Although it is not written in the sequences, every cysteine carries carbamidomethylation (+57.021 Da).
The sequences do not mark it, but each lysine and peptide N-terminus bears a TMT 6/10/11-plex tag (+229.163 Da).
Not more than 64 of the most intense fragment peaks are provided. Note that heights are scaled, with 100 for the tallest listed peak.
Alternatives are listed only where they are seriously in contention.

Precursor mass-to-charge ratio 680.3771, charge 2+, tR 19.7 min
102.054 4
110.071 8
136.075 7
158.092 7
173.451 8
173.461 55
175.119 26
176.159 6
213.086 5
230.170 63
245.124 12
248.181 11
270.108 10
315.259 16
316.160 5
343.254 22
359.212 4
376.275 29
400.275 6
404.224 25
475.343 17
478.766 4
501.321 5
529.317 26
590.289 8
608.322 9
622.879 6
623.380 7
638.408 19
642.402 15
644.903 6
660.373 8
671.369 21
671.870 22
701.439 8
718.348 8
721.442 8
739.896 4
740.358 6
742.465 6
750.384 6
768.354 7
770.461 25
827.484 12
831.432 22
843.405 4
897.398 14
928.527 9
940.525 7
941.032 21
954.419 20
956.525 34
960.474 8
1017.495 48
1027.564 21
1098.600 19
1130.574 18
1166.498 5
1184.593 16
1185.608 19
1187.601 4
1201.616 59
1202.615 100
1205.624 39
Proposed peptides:
* LGELQGEAASR - 99%
Chemical formula: C54[13C]4H99N16[15N]O20; Matched intensity: 46%; Backbone bonds with an ion: 10 of 10; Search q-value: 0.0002; Taxon: Homo sapiens; Residues the ladder does not order: none
Assigned peaks:
230.170 intact tag
1017.495 y(10)+
956.525 b(7)+
529.317 b(3)+
175.119 y(1)+
770.461 b(5)+
404.224 y(4)+
831.432 y(8)+
671.870 parent-H2O++ isotope
343.254 b(1)+
1027.564 b(8)+
671.369 parent-H2O++
1098.600 b(9)+
315.259 a(1)+
642.402 b(4)+
245.124 y(2)-NH3+
827.484 b(6)+
928.527 a(7)+
590.289 y(6)+
718.348 y(7)+
960.474 y(9)+
158.092 y(1)-NH3+
400.275 b(2)+
742.465 a(5)+
316.160 y(3)-NH3+
501.321 a(3)+
102.054 imm(E)

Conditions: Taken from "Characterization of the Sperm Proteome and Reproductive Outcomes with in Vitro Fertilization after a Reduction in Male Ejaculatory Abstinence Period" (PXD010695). The sample derives from Homo sapiens. Sample details: material: sperm from semen; clinical group: normal. The peptides come from proteins digested with trypsin. For these measurements the instrument was Orbitrap Fusion and fragmentation was done by HCD.